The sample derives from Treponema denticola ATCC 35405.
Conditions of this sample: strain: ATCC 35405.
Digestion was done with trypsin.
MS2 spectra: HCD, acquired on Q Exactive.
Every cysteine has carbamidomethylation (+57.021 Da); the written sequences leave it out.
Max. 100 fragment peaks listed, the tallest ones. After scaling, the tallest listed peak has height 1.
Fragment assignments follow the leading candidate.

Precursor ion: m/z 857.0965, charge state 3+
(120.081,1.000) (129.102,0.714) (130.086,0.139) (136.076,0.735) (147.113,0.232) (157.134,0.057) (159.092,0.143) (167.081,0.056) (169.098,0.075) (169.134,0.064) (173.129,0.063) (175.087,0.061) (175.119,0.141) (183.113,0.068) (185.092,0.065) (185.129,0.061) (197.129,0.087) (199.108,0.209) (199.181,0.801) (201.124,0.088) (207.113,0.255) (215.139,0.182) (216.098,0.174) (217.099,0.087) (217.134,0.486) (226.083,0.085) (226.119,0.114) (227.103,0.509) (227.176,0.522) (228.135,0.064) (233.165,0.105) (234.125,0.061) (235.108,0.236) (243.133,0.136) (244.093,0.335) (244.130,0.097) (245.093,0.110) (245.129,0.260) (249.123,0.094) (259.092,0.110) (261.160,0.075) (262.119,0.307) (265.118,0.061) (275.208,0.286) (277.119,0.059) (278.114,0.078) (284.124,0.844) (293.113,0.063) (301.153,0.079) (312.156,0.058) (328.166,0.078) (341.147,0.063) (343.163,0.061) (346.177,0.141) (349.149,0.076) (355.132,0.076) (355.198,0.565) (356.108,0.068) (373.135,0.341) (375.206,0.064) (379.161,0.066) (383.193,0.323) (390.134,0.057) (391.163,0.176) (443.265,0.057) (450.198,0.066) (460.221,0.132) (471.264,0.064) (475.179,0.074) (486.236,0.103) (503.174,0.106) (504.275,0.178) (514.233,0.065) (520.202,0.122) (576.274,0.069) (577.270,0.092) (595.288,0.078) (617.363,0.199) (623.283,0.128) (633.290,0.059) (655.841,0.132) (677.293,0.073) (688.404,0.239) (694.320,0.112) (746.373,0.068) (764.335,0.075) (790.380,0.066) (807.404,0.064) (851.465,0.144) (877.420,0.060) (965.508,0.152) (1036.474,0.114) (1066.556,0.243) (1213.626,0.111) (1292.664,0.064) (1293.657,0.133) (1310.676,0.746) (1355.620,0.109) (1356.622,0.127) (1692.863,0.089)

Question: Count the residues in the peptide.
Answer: Peptide length = 22 residues.

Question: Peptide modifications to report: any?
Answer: The answer is no.

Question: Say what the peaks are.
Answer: {"147.113": "y1", "275.208": "y2", "504.275": "y4", "617.363": "y5", "688.404": "y6", "851.465": "y7", "965.508": "y8", "1066.556": "y9", "1213.626": "y10", "1310.676": "y11", "655.841": "y11²⁺", "1692.863": "y15", "227.176": "b2", "746.373": "b6", "877.420": "b7", "129.102": "y1-H2O", "130.086": "y1-NH3", "244.130": "y4-NH3²⁺", "1292.664": "y11-H2O", "1293.657": "y11-NH3", "471.264": "b4-NH3", "199.181": "a2", "284.124": "internal PEG", "328.166": "internal PFT-H2O", "343.163": "internal LND", "346.177": "internal PFT", "349.149": "internal NYA", "373.135": "internal NEE", "375.206": "internal LFN", "379.161": "internal TNY", "383.193": "internal PEGV", "390.134": "internal EEM", "391.163": "internal FNE", "450.198": "internal TNYA", "460.221": "internal PFTN", "520.202": "internal FNEE", "623.283": "internal PFTNY", "694.320": "internal PFTNYA", "120.081": "imm. F", "136.076": "imm. Y"}

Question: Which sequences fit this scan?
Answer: ILFNEEMPEGVPFTNYALNDKK
Match probability: 99%

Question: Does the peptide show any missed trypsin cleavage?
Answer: 1; cleavage was missed after K21.

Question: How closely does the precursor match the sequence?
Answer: m/z calculated: 857.0930. Resulting error: +4.1 ppm.